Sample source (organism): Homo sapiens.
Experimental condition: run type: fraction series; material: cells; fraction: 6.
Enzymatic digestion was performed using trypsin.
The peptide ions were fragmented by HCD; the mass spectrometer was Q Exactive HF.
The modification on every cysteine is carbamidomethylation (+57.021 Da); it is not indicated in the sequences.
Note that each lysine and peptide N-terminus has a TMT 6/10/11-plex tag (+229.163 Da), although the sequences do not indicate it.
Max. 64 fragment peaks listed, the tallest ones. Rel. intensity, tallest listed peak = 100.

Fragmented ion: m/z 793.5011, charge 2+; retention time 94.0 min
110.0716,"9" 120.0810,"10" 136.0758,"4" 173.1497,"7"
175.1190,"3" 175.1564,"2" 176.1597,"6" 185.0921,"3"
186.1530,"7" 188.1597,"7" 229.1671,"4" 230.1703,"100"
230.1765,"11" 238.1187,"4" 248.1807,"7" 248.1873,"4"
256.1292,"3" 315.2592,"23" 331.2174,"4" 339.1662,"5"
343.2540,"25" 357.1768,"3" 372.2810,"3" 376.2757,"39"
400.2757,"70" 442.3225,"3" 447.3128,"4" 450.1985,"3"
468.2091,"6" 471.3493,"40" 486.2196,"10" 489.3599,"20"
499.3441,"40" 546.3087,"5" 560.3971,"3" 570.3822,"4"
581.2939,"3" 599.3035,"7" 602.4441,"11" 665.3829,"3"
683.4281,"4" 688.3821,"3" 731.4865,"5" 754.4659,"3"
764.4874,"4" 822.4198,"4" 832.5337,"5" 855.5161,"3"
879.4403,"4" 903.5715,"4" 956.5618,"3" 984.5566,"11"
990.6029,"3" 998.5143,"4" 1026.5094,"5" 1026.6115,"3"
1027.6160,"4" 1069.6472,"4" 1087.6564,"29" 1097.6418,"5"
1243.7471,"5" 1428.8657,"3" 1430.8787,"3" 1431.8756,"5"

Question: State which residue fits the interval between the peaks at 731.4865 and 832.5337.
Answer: The peaks are 101.0472 apart, matching threonine (T) with residue mass 101.0477.

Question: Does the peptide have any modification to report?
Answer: None to report.

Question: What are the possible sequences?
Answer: IGVPSATEIIK (confident)

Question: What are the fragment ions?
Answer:
int. PS: 185.0921
intact tag: 230.1703
int. PSA-H2O: 238.1187
int. PSA: 256.1292
a1: 315.2592
b1: 343.2540
int. PSAT: 357.1768
a2: 372.2810
y1: 376.2757
b2: 400.2757
a3: 471.3493
int. PSATE: 486.2196
y2: 489.3599
b3: 499.3441
int. PSATEI: 599.3035
y3: 602.4441
b5: 683.4281
y4: 731.4865
b6: 754.4659
y5: 832.5337
b7: 855.5161
y6: 903.5715
a8: 956.5618
b8: 984.5566
y7: 990.6029
y8-H2O: 1069.6472
y8: 1087.6564
b9: 1097.6418
y10: 1243.7471
Probable second peptide in the scan: TTNFEGFLAK (2+), giving y2 447.3128, b3 546.3087, y3 560.3971, y5 764.4874, b5 822.4198, b6 879.4403, b7 1026.5094